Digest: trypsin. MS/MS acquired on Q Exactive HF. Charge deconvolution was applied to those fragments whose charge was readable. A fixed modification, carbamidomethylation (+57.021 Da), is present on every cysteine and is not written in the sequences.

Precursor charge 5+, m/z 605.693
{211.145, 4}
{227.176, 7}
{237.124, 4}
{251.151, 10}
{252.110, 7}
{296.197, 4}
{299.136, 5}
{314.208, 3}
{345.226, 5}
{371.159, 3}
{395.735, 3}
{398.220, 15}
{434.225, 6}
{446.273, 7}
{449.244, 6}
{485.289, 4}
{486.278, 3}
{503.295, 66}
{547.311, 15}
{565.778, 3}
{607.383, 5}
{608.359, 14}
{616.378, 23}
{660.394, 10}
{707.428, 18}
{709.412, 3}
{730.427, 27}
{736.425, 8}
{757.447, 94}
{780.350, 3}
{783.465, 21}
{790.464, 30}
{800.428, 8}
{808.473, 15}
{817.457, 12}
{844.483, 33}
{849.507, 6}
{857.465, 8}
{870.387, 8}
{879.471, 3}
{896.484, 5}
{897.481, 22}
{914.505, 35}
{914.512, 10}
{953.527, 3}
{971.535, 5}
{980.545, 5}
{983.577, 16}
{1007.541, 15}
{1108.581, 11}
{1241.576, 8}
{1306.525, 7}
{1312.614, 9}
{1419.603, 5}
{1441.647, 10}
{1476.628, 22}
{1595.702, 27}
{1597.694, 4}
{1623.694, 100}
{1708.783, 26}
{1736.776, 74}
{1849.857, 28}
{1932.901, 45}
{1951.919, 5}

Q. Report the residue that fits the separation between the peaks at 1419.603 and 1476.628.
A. Subtraction gives 57.025, which matches the residue mass of glycine (G) (57.021).

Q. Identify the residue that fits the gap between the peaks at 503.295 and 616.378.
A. Subtraction gives 113.083, which matches the residue mass of leucine or isoleucine (L/I) (113.084).

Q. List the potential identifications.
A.
1. HNHGFM(+15.99)WNEHLGFILTCPSNLGTGLR (prob. 98%)

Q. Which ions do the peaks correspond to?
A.
227.176: internal IL
251.151: internal HL
252.110: b2
299.136: internal PSN
345.226: y3
371.159: b3-H2O
446.273: y4
449.244: y9-NH3++
485.289: y5-H2O
503.295: y5
616.378: y6
730.427: y7
800.428: y8-NH3
817.457: y8
897.481: y9-NH3
914.505: y9
1306.525: b10
1419.603: b11
1476.628: b12
1595.702: a13
1623.694: b13
1708.783: a14
1736.776: b14
1849.857: b15
1932.901: b16-H2O

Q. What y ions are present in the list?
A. y3, y4, y5, y6, y7, y8 and y9.

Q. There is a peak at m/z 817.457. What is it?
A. What appears at m/z 817.457 is y8, namely the last 8 residues (SNLGTGLR), charge 1+.